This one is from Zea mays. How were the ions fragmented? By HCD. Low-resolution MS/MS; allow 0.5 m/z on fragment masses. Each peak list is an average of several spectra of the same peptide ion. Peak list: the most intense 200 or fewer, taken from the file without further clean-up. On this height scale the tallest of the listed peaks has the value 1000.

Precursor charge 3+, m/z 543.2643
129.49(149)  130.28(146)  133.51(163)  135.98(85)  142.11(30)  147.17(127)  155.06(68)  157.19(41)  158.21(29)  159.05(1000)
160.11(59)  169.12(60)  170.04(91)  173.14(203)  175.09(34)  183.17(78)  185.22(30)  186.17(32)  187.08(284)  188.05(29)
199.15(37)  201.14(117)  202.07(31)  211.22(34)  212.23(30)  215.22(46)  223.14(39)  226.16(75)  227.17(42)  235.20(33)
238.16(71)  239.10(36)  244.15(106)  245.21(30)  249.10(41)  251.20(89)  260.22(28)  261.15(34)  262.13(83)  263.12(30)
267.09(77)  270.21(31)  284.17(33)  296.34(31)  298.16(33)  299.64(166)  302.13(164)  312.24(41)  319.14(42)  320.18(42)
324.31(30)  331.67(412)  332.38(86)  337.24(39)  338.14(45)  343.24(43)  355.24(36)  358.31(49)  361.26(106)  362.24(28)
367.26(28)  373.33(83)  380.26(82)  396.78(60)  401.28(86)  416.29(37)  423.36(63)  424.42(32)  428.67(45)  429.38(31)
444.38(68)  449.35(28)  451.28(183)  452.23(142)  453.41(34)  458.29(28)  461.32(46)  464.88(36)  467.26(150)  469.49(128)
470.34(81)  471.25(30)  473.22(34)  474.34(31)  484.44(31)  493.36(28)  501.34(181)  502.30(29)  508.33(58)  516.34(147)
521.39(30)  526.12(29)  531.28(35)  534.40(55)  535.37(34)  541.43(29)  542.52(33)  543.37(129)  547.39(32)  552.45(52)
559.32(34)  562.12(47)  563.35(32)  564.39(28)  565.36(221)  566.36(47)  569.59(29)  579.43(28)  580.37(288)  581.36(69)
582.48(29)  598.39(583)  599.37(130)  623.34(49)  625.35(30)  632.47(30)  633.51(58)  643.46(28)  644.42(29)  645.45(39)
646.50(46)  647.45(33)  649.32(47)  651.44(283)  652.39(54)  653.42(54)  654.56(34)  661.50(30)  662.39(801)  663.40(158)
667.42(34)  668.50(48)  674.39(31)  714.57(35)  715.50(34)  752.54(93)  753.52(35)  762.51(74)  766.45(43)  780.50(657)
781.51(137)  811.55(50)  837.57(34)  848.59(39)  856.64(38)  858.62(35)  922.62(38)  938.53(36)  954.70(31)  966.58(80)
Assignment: SLLHEAEWPGM[+15.9949]VDK
Confidence: 0.99
Mods: oxidation on M11
Monoisotopic mass: 1626.7712 Da
Cleavages seen: 11 of 13
Fragment assignments: 159.05 W immonium, 662.39 y6, 780.50 b7, 331.67 y6²⁺, 580.37 b5, 651.44 b6, 565.36 y5, 173.14 a2, 451.28 b4, 663.40 y6+i, 781.51 b7+i, 147.17 y1, 201.14 b2, 361.26 y3, 244.15 y2-H2O, 262.13 y2, 966.58 b8, 581.36 b5+i, 508.33 y4, 652.39 b6+i, 566.36 y5+i, 362.24 y3+i